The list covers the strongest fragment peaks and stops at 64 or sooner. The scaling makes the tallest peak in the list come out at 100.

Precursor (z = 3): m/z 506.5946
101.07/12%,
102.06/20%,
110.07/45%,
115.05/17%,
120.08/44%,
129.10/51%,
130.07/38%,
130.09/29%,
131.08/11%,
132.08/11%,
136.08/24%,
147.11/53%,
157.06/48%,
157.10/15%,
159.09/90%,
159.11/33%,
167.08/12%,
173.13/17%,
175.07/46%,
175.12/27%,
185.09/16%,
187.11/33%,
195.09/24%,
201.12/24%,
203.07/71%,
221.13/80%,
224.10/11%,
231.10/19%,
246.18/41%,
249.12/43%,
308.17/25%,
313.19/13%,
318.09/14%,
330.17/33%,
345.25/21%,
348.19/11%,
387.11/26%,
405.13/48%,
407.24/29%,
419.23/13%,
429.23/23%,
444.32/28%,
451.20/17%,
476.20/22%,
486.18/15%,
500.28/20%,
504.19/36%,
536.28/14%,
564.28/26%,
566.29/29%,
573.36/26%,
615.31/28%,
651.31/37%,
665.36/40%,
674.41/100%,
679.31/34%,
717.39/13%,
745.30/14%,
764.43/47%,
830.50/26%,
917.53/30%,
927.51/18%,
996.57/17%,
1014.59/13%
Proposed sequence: SDSDVPSGVTEVVVK (prob. 99%)
PTMs: none
Calculated monoisotopic mass: 1516.7621 Da
Precursor mass error: -0.1 ppm
Intensity explained: 44%
Organism: Homo sapiens
Peak assignments: y1+ 147.11, y2+ 246.18, y3+ 345.25, y3++ 173.13, y4+ 444.32, y5+ 573.36, y6+ 674.41, y8+ 830.50, y9+ 917.53, y10+ 1014.59, b2+ 203.07, b4+ 405.13, b5+ 504.19, b8+ 745.30, y1-H2O+ 129.10, y1-NH3+ 130.09, y8-NH3++ 407.24, y10-H2O+ 996.57, b4-H2O+ 387.11, b5-H2O+ 486.18, a2+ 175.07, a5+ 476.20, int DSD 318.09, int VTE 330.17, int VTEV 429.23, imm. E 102.06

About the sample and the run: The sample under study is from Homo sapiens. Sample details: material: saliva; clinical group: healthy; fraction: 1. Ion dissociation was performed by HCD.